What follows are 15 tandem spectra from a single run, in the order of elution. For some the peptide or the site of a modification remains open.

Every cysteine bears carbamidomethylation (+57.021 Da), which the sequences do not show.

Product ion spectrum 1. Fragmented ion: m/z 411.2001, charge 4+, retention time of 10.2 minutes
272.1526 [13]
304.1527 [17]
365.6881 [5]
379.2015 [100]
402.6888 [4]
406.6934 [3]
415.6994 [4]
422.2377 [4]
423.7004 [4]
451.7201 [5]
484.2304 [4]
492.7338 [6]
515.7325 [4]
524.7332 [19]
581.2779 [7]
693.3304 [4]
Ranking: not identified

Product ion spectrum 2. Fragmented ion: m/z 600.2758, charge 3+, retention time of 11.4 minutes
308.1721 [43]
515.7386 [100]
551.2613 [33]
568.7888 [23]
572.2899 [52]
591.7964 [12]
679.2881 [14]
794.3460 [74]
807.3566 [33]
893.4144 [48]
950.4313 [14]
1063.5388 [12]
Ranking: none found

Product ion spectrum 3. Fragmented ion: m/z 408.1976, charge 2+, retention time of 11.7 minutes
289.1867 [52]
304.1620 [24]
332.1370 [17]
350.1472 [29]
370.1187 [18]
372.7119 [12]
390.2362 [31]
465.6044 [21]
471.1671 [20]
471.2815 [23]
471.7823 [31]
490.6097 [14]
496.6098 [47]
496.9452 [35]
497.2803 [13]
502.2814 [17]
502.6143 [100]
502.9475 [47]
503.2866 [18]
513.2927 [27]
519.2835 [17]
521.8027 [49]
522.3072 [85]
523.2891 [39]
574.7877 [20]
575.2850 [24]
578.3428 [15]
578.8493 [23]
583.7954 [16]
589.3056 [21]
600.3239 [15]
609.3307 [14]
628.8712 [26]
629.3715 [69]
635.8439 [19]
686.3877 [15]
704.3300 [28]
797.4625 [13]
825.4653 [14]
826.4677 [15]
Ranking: unassigned

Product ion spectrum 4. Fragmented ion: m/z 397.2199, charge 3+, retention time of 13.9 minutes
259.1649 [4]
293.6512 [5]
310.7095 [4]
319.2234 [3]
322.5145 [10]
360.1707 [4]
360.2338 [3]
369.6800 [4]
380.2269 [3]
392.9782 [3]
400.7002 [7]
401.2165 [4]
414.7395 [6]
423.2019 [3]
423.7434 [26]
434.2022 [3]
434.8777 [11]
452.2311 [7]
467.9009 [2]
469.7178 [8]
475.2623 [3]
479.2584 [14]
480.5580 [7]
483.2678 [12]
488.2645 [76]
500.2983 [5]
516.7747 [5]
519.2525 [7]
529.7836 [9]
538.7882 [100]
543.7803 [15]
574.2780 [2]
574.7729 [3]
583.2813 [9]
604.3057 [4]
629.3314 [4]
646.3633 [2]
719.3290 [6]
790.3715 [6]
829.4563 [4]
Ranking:
1. LTESLEVSRR | 0.90
Modified residues: none; Chemical formula: C49H88N16O18; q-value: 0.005; Protein's organism: Myxococcus xanthus
Peak identities:
259.1649 [4] y4++
293.6512 [5] ?
310.7095 [4] ?
319.2234 [3] ?
322.5145 [10] ?
360.1707 [4] ?
360.2338 [3] ?
369.6800 [4] ?
380.2269 [3] y6++
392.9782 [3] ?
400.7002 [7] ?
401.2165 [4] ?
414.7395 [6] y7-H2O++
423.2019 [3] ?
423.7434 [26] y7++
434.2022 [3] ?
434.8777 [11] ?
452.2311 [7] ?
467.9009 [2] ?
469.7178 [8] ?
475.2623 [3] ?
479.2584 [14] y8-H2O++
480.5580 [7] ?
483.2678 [12] ?
488.2645 [76] y8++
500.2983 [5] y4-NH3
516.7747 [5] ?
519.2525 [7] ?
529.7836 [9] y9-H2O++
538.7882 [100] y9++
543.7803 [15] ?
574.2780 [2] ?
574.7729 [3] ?
583.2813 [9] ?
604.3057 [4] ?
629.3314 [4] y5-NH3
646.3633 [2] y5
719.3290 [6] ?
790.3715 [6] ?
829.4563 [4] y7-NH3

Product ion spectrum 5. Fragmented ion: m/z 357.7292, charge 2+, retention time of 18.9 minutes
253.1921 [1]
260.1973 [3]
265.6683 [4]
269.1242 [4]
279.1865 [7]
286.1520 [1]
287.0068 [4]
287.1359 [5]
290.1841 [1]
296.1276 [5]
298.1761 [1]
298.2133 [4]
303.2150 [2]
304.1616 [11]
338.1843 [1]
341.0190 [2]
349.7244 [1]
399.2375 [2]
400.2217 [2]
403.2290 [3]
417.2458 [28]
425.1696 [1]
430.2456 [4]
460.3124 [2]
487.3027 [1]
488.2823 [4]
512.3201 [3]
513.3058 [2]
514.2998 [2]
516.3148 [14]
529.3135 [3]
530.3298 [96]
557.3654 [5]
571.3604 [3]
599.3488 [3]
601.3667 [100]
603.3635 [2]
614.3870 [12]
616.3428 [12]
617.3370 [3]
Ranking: no confident match

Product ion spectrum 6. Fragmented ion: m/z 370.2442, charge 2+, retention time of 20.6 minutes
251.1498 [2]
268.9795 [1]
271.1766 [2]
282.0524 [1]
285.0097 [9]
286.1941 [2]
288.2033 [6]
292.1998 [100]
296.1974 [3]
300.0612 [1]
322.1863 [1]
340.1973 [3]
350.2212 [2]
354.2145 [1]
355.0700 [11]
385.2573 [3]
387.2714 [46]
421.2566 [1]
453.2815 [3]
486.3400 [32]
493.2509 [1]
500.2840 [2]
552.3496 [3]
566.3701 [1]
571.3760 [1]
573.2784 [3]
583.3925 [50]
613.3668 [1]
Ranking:
1. GVPVVLR | 0.90
Modified residues: none; Chemical formula: C34H62N10O8; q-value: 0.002; Protein's organism: Myxococcus xanthus
Peak identities:
251.1498 [2] ?
268.9795 [1] ?
271.1766 [2] y2-NH3
282.0524 [1] ?
285.0097 [9] ?
286.1941 [2] ?
288.2033 [6] y2
292.1998 [100] y5++
296.1974 [3] int VPV
300.0612 [1] ?
322.1863 [1] ?
340.1973 [3] ?
350.2212 [2] ?
354.2145 [1] ?
355.0700 [11] ?
385.2573 [3] ?
387.2714 [46] y3
421.2566 [1] ?
453.2815 [3] ?
486.3400 [32] y4
493.2509 [1] ?
500.2840 [2] ?
552.3496 [3] ?
566.3701 [1] y5-NH3
571.3760 [1] ?
573.2784 [3] ?
583.3925 [50] y5
613.3668 [1] ?

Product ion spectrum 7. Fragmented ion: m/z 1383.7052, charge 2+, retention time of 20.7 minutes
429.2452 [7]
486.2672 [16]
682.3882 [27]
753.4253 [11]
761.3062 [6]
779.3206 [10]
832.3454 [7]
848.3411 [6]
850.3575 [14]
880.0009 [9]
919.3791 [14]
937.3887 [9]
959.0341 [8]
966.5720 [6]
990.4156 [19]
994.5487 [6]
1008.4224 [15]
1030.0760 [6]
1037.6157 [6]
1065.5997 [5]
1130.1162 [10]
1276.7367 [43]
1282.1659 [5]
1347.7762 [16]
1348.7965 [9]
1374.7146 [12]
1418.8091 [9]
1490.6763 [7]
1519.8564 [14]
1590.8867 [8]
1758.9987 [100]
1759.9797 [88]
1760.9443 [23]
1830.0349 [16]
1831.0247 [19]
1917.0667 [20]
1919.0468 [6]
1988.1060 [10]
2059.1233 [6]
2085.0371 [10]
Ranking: unassigned

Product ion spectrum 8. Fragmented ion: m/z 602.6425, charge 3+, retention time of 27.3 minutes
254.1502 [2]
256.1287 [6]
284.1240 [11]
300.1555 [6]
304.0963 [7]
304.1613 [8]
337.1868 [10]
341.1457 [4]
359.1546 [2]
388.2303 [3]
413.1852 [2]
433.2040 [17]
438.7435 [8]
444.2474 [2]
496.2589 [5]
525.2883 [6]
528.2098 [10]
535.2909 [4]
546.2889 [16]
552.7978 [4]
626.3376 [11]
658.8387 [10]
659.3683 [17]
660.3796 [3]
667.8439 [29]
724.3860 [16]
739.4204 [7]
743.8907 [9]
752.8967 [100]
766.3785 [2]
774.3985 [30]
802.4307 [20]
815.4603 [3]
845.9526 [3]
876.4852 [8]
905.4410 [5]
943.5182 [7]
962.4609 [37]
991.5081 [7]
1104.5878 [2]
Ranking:
1. [+42.0106]-MSRWVLGEFRTPER | 0.40
Peak identities:
254.1502 [2] ?
256.1287 [6] ?
284.1240 [11] ?
300.1555 [6] ?
304.0963 [7] ?
304.1613 [8] y2
337.1868 [10] ?
341.1457 [4] ?
359.1546 [2] ?
388.2303 [3] ?
413.1852 [2] ?
433.2040 [17] ?
438.7435 [8] ?
444.2474 [2] ?
496.2589 [5] y8++
525.2883 [6] ?
528.2098 [10] ?
535.2909 [4] ?
546.2889 [16] ?
552.7978 [4] y9++
626.3376 [11] ?
658.8387 [10] ?
659.3683 [17] ?
660.3796 [3] ?
667.8439 [29] ?
724.3860 [16] ?
739.4204 [7] ?
743.8907 [9] ?
752.8967 [100] ?
766.3785 [2] ?
774.3985 [30] ?
802.4307 [20] ?
815.4603 [3] ?
845.9526 [3] ?
876.4852 [8] ?
905.4410 [5] ?
943.5182 [7] ?
962.4609 [37] ?
991.5081 [7] y8
1104.5878 [2] y9
Likely interfering peptide: ELGMDLIEER, charge 2, m/z 602.79; its peaks: 300.16 = b3; 433.20 = y3; 546.29 = y4; 905.44 = y7

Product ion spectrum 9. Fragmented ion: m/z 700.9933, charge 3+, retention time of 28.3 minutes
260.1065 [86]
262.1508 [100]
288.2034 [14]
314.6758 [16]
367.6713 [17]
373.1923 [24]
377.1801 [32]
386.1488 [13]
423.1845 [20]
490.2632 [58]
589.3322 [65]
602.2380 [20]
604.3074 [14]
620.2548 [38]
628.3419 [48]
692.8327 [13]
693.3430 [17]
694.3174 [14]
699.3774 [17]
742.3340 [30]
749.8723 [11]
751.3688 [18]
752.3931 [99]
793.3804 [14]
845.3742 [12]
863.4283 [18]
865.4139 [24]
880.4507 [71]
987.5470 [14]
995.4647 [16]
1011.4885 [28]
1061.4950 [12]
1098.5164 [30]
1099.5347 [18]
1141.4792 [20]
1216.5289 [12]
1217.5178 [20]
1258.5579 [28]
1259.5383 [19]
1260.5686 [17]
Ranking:
1. TLEDHTAFDDAWAPLQDR | 0.60
Peak identities:
260.1065 [86] ?
262.1508 [100] ?
288.2034 [14] ?
314.6758 [16] y5++
367.6713 [17] ?
373.1923 [24] ?
377.1801 [32] ?
386.1488 [13] ?
423.1845 [20] ?
490.2632 [58] ?
589.3322 [65] ?
602.2380 [20] ?
604.3074 [14] ?
620.2548 [38] ?
628.3419 [48] y5
692.8327 [13] ?
693.3430 [17] ?
694.3174 [14] y12-NH3++
699.3774 [17] y6
742.3340 [30] ?
749.8723 [11] ?
751.3688 [18] ?
752.3931 [99] ?
793.3804 [14] ?
845.3742 [12] ?
863.4283 [18] ?
865.4139 [24] ?
880.4507 [71] ?
987.5470 [14] ?
995.4647 [16] ?
1011.4885 [28] ?
1061.4950 [12] ?
1098.5164 [30] ?
1099.5347 [18] ?
1141.4792 [20] ?
1216.5289 [12] b11
1217.5178 [20] ?
1258.5579 [28] ?
1259.5383 [19] ?
1260.5686 [17] ?

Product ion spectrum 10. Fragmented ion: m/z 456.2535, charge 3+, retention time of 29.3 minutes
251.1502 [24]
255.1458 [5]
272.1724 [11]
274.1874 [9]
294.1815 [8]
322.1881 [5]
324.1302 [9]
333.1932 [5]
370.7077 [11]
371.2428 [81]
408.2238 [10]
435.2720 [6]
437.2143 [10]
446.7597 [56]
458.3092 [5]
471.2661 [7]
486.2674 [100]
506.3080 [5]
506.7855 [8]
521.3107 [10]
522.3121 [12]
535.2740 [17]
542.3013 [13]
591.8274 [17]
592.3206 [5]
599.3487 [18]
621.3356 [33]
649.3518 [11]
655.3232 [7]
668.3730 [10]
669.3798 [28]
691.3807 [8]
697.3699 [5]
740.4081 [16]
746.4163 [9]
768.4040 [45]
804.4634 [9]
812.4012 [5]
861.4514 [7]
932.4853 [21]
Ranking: not identified

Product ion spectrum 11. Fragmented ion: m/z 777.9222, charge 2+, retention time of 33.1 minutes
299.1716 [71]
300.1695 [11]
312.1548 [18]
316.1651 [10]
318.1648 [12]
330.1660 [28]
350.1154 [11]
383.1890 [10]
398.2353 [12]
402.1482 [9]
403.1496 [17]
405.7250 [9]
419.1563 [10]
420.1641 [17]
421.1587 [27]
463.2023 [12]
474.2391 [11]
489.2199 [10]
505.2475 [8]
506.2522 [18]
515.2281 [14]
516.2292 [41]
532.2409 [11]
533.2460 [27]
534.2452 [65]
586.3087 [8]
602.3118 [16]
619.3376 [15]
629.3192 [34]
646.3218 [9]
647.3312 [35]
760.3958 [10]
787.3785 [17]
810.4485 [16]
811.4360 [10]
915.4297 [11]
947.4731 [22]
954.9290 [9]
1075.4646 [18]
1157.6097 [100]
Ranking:
1. GQLVPLPTYPWQR | 0.60
Peak identities:
299.1716 [71] b3
300.1695 [11] ?
312.1548 [18] ?
316.1651 [10] ?
318.1648 [12] ?
330.1660 [28] ?
350.1154 [11] ?
383.1890 [10] ?
398.2353 [12] b4
402.1482 [9] ?
403.1496 [17] ?
405.7250 [9] ?
419.1563 [10] ?
420.1641 [17] ?
421.1587 [27] ?
463.2023 [12] ?
474.2391 [11] y7++
489.2199 [10] ?
505.2475 [8] ?
506.2522 [18] ?
515.2281 [14] ?
516.2292 [41] ?
532.2409 [11] ?
533.2460 [27] ?
534.2452 [65] ?
586.3087 [8] y4
602.3118 [16] ?
619.3376 [15] ?
629.3192 [34] ?
646.3218 [9] ?
647.3312 [35] ?
760.3958 [10] ?
787.3785 [17] ?
810.4485 [16] ?
811.4360 [10] ?
915.4297 [11] ?
947.4731 [22] y7
954.9290 [9] ?
1075.4646 [18] ?
1157.6097 [100] y9

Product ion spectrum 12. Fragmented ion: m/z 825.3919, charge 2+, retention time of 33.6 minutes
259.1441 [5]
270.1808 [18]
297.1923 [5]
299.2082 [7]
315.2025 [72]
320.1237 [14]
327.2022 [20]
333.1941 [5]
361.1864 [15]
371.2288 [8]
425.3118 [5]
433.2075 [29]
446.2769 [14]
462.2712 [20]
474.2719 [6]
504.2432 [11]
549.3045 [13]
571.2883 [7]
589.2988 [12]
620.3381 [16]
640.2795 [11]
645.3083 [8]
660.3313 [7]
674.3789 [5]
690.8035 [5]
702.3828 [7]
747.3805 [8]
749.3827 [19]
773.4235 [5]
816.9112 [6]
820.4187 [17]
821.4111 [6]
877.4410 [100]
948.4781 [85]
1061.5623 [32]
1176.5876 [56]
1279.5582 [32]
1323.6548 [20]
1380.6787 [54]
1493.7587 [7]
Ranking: none found
Some peaks fit a peptide that may have been co-isolated: GVIGFDLAGAEASFPAK, charge 2, m/z 825.43; its peaks: 270.18 = b3; 315.20 = y3; 327.20 = b4; 462.27 = y4; 474.27 = b5; 549.30 = y5; 589.30 = b6; 620.34 = y6; 702.38 = b7; 749.38 = y7; 773.42 = b8; 820.42 = y8; 877.44 = y9; 948.48 = y10; 1061.56 = y11; 1176.59 = y12; 1323.65 = y13; 1380.68 = y14; 1493.76 = y15

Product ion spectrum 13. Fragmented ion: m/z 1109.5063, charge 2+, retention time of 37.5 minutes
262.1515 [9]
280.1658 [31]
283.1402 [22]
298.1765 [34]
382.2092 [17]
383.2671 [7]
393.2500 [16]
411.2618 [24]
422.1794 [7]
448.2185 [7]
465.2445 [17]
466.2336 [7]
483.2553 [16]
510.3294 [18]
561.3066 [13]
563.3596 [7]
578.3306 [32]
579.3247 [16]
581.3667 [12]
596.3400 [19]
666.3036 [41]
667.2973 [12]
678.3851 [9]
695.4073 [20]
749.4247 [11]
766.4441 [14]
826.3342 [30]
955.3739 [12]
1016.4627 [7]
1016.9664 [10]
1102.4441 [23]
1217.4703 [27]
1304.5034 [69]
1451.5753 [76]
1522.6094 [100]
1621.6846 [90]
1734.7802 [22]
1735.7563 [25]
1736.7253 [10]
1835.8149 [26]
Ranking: no reliable match
Some peaks fit a peptide that may have been co-isolated: NAPVTIVAFSDFECPFCSR, charge 2, m/z 1109.01; its peaks: 262.15 = y2; 283.14 = b3; 382.21 = b4; 422.18 = y3; 483.26 = b5; 596.34 = b6; 666.30 = y5; 695.41 = b7; 766.44 = b8; 826.33 = y6; 955.37 = y7; 1102.44 = y8; 1217.47 = y9; 1304.50 = y10; 1451.58 = y11; 1522.61 = y12; 1621.68 = y13; 1835.81 = y15

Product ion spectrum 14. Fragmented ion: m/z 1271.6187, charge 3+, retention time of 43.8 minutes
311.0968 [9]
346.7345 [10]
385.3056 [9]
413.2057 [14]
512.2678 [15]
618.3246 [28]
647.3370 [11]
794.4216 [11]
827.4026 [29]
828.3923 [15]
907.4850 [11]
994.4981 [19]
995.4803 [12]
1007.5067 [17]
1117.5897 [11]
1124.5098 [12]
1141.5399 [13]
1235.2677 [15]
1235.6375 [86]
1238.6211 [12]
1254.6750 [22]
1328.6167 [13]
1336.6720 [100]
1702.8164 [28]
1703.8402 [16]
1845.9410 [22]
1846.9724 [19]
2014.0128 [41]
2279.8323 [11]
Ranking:
1. FQQENSLFFPPELNFEPIDDGLPGSSLFGTSQVR | 0.40
2. FQQENSLFFPPELNFEPLDDGLPGSSLFGTSQVR | 0.15
Mass alone cannot separate the I and L versions.
Peak identities (first sequence):
311.0968 [9] ?
346.7345 [10] ?
385.3056 [9] ?
413.2057 [14] ?
512.2678 [15] ?
618.3246 [28] y12++
647.3370 [11] y6
794.4216 [11] y7
827.4026 [29] ?
828.3923 [15] ?
907.4850 [11] y8
994.4981 [19] ?
995.4803 [12] ?
1007.5067 [17] ?
1117.5897 [11] ?
1124.5098 [12] b9-NH3
1141.5399 [13] b9
1235.2677 [15] ?
1235.6375 [86] y12
1238.6211 [12] ?
1254.6750 [22] ?
1328.6167 [13] ?
1336.6720 [100] y25++
1702.8164 [28] ?
1703.8402 [16] ?
1845.9410 [22] y18
1846.9724 [19] ?
2014.0128 [41] ?
2279.8323 [11] ?

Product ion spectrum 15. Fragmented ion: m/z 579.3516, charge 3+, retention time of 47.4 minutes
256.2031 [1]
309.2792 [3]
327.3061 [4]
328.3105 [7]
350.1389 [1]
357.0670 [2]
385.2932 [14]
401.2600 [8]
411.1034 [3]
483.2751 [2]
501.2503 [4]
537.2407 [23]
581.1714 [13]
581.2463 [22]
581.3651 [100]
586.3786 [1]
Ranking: not identified

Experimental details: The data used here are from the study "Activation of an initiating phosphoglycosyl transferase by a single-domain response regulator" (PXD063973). The specimen is from Myxococcus xanthus DK 1622. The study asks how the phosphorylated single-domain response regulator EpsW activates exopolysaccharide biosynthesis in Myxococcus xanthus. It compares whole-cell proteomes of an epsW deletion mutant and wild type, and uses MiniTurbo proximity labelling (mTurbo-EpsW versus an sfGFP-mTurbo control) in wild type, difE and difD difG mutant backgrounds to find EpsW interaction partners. The sample: strain: DK1622 background; material: cells. Digestion of the proteins employed trypsin. Peptides were fragmented with HCD and the spectra were recorded on Orbitrap Exploris 480.